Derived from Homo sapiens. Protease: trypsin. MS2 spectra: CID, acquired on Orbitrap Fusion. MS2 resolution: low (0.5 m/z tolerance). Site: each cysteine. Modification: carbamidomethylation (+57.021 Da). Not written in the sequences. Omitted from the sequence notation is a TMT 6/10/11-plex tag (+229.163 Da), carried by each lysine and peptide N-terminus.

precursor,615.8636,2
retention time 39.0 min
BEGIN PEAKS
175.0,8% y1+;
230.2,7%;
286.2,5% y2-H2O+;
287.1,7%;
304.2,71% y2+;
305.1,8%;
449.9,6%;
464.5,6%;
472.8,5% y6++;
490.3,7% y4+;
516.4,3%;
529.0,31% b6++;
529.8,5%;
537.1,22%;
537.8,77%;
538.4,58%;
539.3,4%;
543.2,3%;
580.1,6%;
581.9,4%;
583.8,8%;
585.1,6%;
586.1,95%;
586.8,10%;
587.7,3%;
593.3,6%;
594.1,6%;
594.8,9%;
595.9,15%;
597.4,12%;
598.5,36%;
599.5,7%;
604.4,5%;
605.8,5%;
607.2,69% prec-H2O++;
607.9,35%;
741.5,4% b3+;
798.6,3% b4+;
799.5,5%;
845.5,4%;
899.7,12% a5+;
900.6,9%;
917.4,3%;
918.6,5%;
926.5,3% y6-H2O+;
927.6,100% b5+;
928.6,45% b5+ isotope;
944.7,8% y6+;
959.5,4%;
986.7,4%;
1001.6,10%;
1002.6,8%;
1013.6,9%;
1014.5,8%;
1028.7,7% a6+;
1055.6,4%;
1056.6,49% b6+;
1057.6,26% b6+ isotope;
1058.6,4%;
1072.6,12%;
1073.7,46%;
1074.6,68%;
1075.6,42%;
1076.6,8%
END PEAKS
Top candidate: GPKGEER
Match confidence: probable
Chemical formula: C47[13C]8H93N13[15N]2O16; Calculated monoisotopic mass: 1229.7134 Da; Mass error: -0.6 ppm; Intensity explained: 38%; Backbone bonds with an ion: 5 of 6; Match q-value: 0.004; Source protein: Filamin-A (FLNA, P21333); Location: 521-527; Taxon: Homo sapiens; Neutral mass: 1229.713 Da; Residues the ladder does not order: P2-K3